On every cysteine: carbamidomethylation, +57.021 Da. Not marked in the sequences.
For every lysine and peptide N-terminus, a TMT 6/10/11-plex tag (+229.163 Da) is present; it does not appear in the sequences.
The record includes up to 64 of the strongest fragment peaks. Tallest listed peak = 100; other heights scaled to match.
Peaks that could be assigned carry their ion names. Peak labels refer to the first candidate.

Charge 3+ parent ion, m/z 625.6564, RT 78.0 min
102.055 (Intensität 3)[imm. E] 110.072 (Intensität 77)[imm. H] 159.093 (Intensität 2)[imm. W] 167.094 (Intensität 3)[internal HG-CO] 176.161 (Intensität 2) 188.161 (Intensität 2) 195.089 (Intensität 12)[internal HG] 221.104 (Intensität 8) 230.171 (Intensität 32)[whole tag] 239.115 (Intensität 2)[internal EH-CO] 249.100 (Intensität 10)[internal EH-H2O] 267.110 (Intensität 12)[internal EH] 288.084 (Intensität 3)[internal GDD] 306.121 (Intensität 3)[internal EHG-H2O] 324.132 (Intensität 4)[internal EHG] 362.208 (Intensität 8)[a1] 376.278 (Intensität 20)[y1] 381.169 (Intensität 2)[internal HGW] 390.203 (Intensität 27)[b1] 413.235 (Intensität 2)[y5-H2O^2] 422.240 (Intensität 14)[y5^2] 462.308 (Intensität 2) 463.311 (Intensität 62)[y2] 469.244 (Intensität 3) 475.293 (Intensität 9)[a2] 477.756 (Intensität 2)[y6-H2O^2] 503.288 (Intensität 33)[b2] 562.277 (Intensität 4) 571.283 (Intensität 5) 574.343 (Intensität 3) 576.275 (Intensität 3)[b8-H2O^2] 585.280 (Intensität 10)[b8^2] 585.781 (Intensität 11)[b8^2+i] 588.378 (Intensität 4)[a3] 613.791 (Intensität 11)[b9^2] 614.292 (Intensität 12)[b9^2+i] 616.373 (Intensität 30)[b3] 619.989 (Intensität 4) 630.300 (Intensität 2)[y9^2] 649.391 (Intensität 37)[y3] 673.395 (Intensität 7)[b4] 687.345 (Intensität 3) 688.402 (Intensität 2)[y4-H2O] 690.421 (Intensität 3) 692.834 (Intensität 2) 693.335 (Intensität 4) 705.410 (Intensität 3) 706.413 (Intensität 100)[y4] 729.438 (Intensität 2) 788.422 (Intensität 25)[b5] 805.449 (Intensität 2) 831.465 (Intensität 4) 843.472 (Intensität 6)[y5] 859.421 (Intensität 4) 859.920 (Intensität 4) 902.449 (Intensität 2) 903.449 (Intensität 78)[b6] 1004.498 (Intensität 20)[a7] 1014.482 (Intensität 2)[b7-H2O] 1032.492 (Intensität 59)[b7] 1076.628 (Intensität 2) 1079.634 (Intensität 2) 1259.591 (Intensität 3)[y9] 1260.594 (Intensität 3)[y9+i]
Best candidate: CLIGDDEHGWSK
Confidence: very strong
Modified residues: only the fixed ones; Formula: C76[13C]8H129N19[15N]2O25S; Monoisotopic mass: 1873.9398 Da; Mass error: +4.0 ppm; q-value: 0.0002; Organism: Desulfitobacterium hafniense; Precursor neutral mass: 1873.947 Da; Stretches of unproven order: none

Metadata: The sample was taken from Desulfitobacterium hafniense DCB-2. Experimental condition: strain: DCB-2; material: cells; extract: OFF-Gel peptide fraction; fraction: 02. Digestion enzyme: trypsin. Peptides were fragmented with HCD and the spectra were recorded on Orbitrap Fusion Lumos.